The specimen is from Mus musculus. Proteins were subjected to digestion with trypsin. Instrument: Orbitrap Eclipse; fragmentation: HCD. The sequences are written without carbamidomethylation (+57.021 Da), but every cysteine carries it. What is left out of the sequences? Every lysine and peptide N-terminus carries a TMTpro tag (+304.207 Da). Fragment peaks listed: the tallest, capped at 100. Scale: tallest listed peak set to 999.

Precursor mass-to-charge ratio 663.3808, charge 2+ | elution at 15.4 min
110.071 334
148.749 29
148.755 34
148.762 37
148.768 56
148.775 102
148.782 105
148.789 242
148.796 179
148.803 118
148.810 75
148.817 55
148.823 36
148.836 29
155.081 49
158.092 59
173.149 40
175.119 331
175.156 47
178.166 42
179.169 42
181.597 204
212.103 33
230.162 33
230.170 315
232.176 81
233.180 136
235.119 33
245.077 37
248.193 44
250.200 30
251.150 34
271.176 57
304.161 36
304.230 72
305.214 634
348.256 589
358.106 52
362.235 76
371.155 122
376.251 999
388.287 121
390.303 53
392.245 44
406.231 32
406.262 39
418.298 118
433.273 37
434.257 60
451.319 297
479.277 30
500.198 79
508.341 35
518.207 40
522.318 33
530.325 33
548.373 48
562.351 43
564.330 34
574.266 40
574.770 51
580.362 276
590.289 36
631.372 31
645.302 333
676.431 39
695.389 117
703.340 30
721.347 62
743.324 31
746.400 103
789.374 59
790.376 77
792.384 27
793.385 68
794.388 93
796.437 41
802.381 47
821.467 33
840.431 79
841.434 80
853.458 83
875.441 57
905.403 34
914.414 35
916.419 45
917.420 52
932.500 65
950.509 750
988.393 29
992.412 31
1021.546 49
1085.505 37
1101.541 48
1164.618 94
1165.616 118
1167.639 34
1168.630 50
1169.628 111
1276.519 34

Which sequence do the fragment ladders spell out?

The precursor ion at m/z 663.3808 carries charge 2+, so its neutral mass is 1324.747 Da.

y ladder, read from the C-terminal end, beginning with water plus a proton (19.018):
y1 451.319: +432.301 = K(+304.21)
y2 580.362: +129.043 = E
y3 695.389: +115.027 = D
y4 796.437: +101.048 = T
y5 853.458: +57.021 = G
y6 950.509: +97.051 = P
Step from the final y ion to the whole peptide (MH+): 375.25 = A with the terminal +304.21

The b ions, taken from the N-terminus, build up from a proton (1.007):
b1 376.251: +375.244 = A with the terminal +304.21
b3 530.325: +154.074 = a gap consistent with G + P
b4 631.372: +101.047 = T
b5 746.400: +115.028 = D
b6 875.441: +129.041 = E
Last b ion to whole peptide (MH+, less water): 432.30 = K(+304.21)

Answer: the peptide is APGTDEK, with calculated mass 1324.748 Da.

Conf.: very high, 99%
Identified fragments: cleaved tag at 305.214, a1 at 348.256, int. PGTD at 371.155, b1 at 376.251, y1 at 451.319, int. PGTDE at 500.198, b3 at 530.325, y2-H2O at 562.351, y2 at 580.362, b4 at 631.372, y3 at 695.389, b5 at 746.400, y4 at 796.437, y5 at 853.458, b6 at 875.441, y6-H2O at 932.500, y6 at 950.509